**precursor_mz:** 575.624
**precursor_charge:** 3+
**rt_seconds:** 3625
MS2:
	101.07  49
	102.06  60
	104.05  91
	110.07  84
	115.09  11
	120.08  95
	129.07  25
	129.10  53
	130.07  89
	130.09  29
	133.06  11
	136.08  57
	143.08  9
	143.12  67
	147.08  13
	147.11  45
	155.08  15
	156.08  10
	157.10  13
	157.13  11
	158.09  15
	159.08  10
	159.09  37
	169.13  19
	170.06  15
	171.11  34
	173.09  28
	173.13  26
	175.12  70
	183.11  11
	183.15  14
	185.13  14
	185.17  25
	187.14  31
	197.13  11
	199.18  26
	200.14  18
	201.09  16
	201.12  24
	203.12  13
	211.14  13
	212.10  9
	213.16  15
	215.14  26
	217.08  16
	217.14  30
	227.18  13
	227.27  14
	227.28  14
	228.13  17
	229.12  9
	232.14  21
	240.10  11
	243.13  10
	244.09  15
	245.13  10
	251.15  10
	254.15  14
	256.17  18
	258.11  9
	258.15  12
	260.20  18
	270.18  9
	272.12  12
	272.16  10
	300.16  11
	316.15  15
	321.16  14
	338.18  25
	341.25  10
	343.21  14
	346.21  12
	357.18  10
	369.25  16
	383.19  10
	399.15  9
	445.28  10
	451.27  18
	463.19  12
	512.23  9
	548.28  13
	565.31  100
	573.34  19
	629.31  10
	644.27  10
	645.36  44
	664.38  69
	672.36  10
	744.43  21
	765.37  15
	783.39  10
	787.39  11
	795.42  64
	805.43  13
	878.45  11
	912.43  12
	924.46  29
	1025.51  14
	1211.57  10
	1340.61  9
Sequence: VATLEDATEMVNLYR
How sure: 0.99
Mods: none
Cleavages seen: 13 of 14
Observed mass: 1723.850 Da
Interpreted peaks:
565.31: y4
104.05: M immonium
175.12: y1
664.38: y5
143.12: a2
795.42: y6
102.06: E immonium
136.08: Y immonium
171.11: b2
924.46: y7
338.18: y2
451.27: y3
158.09: y1-NH3
254.15: b3-H2O
1025.51: y8
321.16: y2-NH3
548.28: y4-NH3
912.43: b9-H2O
783.39: b8-H2O
1211.57: y10
272.16: b3
629.31: b6
1340.61: y11

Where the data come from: Digestion of the proteins employed trypsin. Fragmentation by HCD.